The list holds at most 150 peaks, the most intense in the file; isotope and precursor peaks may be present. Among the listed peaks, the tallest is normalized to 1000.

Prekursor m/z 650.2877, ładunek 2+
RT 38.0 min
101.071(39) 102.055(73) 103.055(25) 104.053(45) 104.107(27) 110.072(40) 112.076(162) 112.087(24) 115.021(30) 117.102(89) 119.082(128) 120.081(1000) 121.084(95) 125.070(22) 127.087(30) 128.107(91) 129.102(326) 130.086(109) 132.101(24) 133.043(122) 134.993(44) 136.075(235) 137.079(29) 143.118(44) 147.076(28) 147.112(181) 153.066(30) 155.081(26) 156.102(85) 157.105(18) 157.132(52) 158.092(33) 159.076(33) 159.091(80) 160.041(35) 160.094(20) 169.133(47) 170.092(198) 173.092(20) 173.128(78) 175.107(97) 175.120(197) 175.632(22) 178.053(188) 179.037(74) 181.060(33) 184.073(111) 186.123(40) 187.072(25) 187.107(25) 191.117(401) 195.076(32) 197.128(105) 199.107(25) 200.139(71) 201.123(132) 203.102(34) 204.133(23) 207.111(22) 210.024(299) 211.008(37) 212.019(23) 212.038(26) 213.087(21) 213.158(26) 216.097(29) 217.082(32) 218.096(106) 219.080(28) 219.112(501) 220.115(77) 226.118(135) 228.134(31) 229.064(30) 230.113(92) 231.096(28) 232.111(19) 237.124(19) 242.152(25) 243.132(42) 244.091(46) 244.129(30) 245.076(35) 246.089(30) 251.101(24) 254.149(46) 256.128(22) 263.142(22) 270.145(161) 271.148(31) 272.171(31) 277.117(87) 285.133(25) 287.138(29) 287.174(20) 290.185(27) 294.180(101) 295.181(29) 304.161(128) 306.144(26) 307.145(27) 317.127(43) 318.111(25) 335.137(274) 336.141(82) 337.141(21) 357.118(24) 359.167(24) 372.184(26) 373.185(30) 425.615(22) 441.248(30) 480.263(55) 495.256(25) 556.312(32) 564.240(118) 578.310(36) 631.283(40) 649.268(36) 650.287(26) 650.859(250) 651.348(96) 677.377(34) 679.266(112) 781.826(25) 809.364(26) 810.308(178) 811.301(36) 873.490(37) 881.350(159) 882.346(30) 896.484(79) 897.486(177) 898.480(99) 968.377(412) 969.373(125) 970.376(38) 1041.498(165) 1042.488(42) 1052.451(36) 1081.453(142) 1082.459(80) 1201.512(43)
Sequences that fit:
* FALSAMDMEQ[+0.9840]R [secure]
Modifications: deamidation on Q10; Molecular formula: C54H86N14O19S2; Share of listed intensity explained: 35%; Species: Homo sapiens; Measured neutral mass: 1298.561 Da; Order taken from the database: F1-A2, M8-E9
Interpreted peaks:
m/z 120.08: F immonium
m/z 219.11: b2
m/z 968.38: y8
m/z 191.12: a2
m/z 175.12: y1
m/z 810.31: y6
m/z 881.35: y7
m/z 1081.45: y9
m/z 304.16: y2
m/z 969.37: y8 isotope
m/z 564.24: y4
m/z 679.27: y5
m/z 121.08: F immonium isotope
m/z 1082.46: y9 isotope
m/z 220.12: b2 isotope
m/z 102.06: E immonium
m/z 104.05: M immonium
m/z 970.38: y8 2nd isotope
m/z 158.09: y1-NH3
m/z 882.35: y7 isotope
m/z 287.14: y2-NH3
m/z 650.29: precursor++
m/z 318.11: internal-AMD
m/z 112.09: R-NH3 immonium

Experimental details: Origin (species): Homo sapiens. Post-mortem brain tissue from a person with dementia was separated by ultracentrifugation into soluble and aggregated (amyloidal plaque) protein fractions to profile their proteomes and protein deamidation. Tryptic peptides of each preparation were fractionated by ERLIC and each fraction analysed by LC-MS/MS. Sample conditions: run type: fraction series; material: post-mortem brain tissue; clinical group: dementia; fraction: ERLIC fraction 06. Digestion enzyme: trypsin. Frag. method: HCD.